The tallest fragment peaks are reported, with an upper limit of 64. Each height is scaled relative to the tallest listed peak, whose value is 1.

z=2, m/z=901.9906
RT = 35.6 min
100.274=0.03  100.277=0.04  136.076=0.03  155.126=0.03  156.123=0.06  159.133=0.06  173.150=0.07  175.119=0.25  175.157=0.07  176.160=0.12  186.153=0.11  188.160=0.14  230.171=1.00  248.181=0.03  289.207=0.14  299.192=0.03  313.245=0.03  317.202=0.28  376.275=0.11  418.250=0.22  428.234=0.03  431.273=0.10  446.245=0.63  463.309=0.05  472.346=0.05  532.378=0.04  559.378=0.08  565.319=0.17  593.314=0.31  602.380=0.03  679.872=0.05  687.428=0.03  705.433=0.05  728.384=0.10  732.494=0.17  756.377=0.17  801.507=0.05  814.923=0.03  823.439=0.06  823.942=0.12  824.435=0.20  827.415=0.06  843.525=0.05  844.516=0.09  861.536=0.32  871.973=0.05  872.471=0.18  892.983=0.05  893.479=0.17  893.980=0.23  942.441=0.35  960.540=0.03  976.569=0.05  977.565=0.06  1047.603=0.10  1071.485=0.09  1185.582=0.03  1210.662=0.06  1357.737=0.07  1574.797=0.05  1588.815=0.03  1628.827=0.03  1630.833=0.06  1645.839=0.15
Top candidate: (+229.16)-SEFYADEISK(+229.16)R
Estimated confidence: 0.99
Competing matches: n/a
Mods: a TMT 6/10/11-plex tag on the N-terminus and a TMT 6/10/11-plex tag on K10
Cleavages seen: 9 of 10
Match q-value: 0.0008
Observed mass: 1801.967 Da
Stretches of unproven order: I8-S9
Fragment matches: 136.076 (imm Y), 175.119 (y1), 230.171 (cleaved tag), 289.207 (a1), 317.202 (b1), 418.250 (a2), 428.234 (b2-H2O), 431.273 (y5^2), 446.245 (b2), 532.378 (y2), 565.319 (a3), 593.314 (b3), 602.380 (y3-NH3), 687.428 (int(EISK(+229.16))), 728.384 (a4), 732.494 (y4), 756.377 (b4), 827.415 (b5), 843.525 (y5-H2O), 844.516 (y5-NH3), 861.536 (y5), 892.983 (precursor-H2O^2), 893.479 (precursor-NH3^2), 893.980 (precursor-NH3^2+i), 942.441 (b6), 976.569 (y6), 1047.603 (y7), 1071.485 (b7), 1210.662 (y8), 1357.737 (y9)

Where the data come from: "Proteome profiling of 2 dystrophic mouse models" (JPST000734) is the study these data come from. Sampled organism(s): Mus musculus. Recorded for this sample: strain: C57BL/6 background; material: tibialis anterior muscle; health: mixed: healthy and Duchenne muscular dystrophy models; time: 16 weeks of age; multiplexed genotypes: wild type, mdx, mdx52 (3 mice each); fraction: IEF fraction 59. Cleavage enzyme: trypsin. The spectra come from Q Exactive, and fragmentation was by HCD.